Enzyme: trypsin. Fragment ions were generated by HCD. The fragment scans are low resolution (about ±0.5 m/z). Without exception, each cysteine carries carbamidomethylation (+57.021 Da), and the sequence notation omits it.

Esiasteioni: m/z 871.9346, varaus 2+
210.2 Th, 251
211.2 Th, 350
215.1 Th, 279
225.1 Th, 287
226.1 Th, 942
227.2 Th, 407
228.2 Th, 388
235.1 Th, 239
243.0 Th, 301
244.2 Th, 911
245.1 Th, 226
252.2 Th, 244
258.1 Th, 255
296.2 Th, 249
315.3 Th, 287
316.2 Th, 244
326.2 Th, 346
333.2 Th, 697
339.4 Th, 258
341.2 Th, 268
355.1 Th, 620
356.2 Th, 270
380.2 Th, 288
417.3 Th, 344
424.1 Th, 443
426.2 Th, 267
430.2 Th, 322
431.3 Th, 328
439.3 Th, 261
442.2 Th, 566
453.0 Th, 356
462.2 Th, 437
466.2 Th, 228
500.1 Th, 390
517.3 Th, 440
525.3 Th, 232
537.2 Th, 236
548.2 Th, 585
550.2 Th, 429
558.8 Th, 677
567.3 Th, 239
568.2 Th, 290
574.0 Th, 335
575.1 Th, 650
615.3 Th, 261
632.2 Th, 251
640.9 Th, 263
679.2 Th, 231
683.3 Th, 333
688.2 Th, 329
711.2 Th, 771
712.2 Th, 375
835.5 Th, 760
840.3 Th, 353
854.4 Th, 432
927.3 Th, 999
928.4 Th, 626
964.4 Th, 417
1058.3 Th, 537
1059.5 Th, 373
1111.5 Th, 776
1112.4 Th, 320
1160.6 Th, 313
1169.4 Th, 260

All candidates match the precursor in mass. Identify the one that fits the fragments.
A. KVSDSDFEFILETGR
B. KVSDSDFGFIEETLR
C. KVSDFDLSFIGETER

Select A (KVSDSDFEFILETGR). Matched b and y ion counts: 13 for A, 7 for B and 4 for C.

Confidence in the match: 0.99
Ion assignments: 1111.5 is y9; 835.5 is y7; 333.2 is y3; 575.1 is y5; 517.3 is b5; 462.2 is y4; 964.4 is y8; 211.2 is b2-NH3; 688.2 is y6; 430.2 is b4; 1112.4 is y9 iso1; 315.3 is b3; 215.1 is y2-NH3; 615.3 is b6-NH3; 632.2 is b6; 210.2 is b2-H2O